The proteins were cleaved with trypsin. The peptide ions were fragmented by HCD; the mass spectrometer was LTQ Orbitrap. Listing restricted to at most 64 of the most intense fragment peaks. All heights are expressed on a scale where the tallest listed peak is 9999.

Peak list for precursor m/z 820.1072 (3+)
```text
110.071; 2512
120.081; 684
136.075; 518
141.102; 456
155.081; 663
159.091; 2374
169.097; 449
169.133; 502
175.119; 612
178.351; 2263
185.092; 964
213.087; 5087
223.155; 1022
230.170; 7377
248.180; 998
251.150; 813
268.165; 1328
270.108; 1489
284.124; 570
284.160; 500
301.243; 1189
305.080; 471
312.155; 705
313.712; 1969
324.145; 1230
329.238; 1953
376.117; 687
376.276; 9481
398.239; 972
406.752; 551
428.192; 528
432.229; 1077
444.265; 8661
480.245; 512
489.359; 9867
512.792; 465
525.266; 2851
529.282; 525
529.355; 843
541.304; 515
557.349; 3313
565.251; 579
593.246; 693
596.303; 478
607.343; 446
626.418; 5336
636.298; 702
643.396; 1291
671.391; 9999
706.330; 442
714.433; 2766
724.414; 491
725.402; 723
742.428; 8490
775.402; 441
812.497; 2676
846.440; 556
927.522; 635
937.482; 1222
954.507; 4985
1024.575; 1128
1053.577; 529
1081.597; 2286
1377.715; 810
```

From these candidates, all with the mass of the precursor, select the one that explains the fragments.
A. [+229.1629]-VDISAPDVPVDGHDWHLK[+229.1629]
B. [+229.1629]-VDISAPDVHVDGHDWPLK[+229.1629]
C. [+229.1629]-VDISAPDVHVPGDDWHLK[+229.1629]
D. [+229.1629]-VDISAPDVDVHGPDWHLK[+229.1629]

Answer: D

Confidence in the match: almost certain, 99%
Fragment ions:
| m/z | ion |
|---|---|
| 110.071 | imm. H |
| 141.102 | internal AP-CO |
| 155.081 | internal GP |
| 159.091 | imm. W |
| 169.097 | internal AP |
| 185.092 | internal PD-CO |
| 213.087 | internal PD |
| 223.155 | internal HL-CO |
| 230.170 | cleaved tag |
| 251.150 | internal HL |
| 270.108 | internal GPD |
| 284.124 | internal APD |
| 301.243 | a1 |
| 312.155 | internal PDV |
| 313.712 | y3++ |
| 324.145 | internal WH |
| 329.238 | b1 |
| 376.276 | y1 |
| 398.239 | y4-NH3++ |
| 406.752 | y4++ |
| 444.265 | b2 |
| 489.359 | y2 |
| 512.792 | y6++ |
| 529.355 | a3 |
| 541.304 | y7++ |
| 557.349 | b3 |
| 626.418 | y3 |
| 812.497 | y4 |
| 927.522 | y5 |
| 1024.575 | y6 |
| 1081.597 | y7 |
| 1377.715 | b11 |